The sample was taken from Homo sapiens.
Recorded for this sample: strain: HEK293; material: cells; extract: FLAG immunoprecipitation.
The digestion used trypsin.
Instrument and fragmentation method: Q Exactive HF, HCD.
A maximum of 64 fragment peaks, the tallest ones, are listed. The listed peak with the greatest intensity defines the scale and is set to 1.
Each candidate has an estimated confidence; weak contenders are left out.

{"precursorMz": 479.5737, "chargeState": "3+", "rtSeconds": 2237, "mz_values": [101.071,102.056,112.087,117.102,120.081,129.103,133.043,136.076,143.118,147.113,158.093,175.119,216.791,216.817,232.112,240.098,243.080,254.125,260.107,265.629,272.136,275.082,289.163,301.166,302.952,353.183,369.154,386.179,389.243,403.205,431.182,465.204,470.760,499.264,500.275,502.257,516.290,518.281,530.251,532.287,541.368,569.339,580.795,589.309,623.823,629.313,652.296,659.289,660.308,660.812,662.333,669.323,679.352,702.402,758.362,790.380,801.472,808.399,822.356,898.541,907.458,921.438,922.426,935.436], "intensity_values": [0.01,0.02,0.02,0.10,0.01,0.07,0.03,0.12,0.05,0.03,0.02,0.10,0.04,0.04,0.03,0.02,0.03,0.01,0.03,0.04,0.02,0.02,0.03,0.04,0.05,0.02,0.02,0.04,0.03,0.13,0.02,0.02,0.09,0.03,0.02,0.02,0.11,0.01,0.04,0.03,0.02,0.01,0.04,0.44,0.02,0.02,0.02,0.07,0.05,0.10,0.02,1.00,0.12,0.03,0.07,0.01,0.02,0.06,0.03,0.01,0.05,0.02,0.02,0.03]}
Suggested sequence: RRGC(cam)DLSFPSNK [very likely]
PTMs: carbamidomethylation on C4
Calculated mass: 1435.6990 Da
Mass error: +0.2 ppm
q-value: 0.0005
Measured neutral mass: 1435.699 Da
Labelled peaks: 679.352 -> y6, 129.103 -> y1-H2O, 758.362 -> b6, 907.458 -> y8, 530.251 -> b4, 147.113 -> y1, 133.043 -> imm(C(cam)), 112.087 -> imm(R-NH3), 120.081 -> imm(F)